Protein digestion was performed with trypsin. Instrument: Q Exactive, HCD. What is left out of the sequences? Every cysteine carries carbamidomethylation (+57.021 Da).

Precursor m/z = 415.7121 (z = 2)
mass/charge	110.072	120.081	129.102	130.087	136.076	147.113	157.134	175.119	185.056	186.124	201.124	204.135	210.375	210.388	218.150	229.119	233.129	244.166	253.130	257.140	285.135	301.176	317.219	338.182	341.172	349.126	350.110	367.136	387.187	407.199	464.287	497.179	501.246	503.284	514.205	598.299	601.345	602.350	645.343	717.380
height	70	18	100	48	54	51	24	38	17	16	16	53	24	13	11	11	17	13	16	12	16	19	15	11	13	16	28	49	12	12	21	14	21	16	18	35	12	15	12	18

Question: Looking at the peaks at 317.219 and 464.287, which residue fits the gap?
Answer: The step is 147.068; phenylalanine (F) has residue mass 147.068 and matches it.

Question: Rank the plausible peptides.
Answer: DNHFLGK (prob. 0.99)

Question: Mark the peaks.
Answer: 129.10 y1-H2O, 110.07 imm(H), 204.14 y2, 147.11 y1, 367.14 b3, 130.09 y1-NH3, 350.11 b3-NH3, 464.29 y4, 301.18 y5 2+, 514.21 b4, 120.08 imm(F), 285.14 int HF, 186.12 y2-H2O, 349.13 b3-H2O, 317.22 y3, 497.18 b4-NH3, 257.14 int HF-CO, 601.35 y5, 407.20 precursor-NH3 2+

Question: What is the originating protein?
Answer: Ski_Sno domain-containing protein (A0A1I8ISC1), residues 608 to 614; it is shared, with other genes numbering 8.

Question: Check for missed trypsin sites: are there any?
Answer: No site was missed.

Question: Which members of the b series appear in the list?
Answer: b3 and b4.